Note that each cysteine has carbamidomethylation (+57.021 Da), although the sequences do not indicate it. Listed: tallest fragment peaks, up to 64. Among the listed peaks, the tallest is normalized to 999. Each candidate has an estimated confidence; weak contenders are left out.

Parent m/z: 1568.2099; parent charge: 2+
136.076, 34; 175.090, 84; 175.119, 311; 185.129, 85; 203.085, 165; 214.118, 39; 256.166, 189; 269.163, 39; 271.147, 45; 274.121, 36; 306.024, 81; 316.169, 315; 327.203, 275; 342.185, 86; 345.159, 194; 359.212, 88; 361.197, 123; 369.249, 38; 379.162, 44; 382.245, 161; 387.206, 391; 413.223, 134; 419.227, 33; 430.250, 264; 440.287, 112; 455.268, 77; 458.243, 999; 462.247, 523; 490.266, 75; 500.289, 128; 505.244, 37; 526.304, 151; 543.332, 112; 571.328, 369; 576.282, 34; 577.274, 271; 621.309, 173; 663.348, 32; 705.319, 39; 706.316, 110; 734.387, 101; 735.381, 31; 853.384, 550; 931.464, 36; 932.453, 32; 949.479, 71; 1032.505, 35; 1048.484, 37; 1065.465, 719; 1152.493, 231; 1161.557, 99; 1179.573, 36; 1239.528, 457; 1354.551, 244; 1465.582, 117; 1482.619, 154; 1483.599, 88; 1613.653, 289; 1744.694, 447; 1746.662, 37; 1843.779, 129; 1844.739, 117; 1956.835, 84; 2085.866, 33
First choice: AMLAAIYNTTELVMMQDSSPDFEDTWR
Confidence in the match: 99%
Also possible: none close
Modified residues: none
Elemental formula: C136H207N33O46S3
Calculated mass: 3134.4035 Da
Precursor error: +0.6 ppm
Explained intensity: 78%
Source protein: Ubiquinone biosynthesis protein COQ9, mitochondrial (COQ9, O75208)
Position in protein: 245-271
Species: Homo sapiens
Neutral mass: 3134.405 Da
Residues whose order the peaks leave open: A1-M2, N8-T9, T10-E11, P20-D21
Ions assigned: {"136.08": "Imm-Y", "175.09": "a(2)", "175.12": "y(1)", "185.13": "internal-LA", "203.09": "b(2)", "256.17": "internal-LAA", "316.17": "b(3)", "359.21": "a(4)", "361.20": "y(2)", "369.25": "internal-LAAI", "379.16": "internal-YNT", "387.21": "b(4)", "419.23": "internal-AAIY", "430.25": "a(5)", "458.24": "b(5)", "462.25": "y(3)", "543.33": "a(6)", "571.33": "b(6)", "577.27": "y(4)", "706.32": "y(5)", "734.39": "b(7)", "853.38": "y(6)", "931.46": "b(9)-H2O", "932.45": "b(9)-NH3", "949.48": "b(9)", "1065.47": "y(8)", "1152.49": "y(9)", "1161.56": "b(11)-H2O", "1179.57": "b(11)", "1239.53": "y(10)", "1354.55": "y(11)", "1465.58": "y(12)-NH3", "1482.62": "y(12)", "1613.65": "y(13)", "1744.69": "y(14)", "1843.78": "y(15)", "1956.84": "y(16)"}

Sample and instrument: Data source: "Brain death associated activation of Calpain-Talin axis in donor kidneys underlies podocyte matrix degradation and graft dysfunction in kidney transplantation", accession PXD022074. Derived from Homo sapiens. Sample details: run type: fraction series; material: kidney cortex biopsy, pooled; fraction: gel slice 17. Peptides were generated by digestion with trypsin. Data acquired on Q Exactive HF.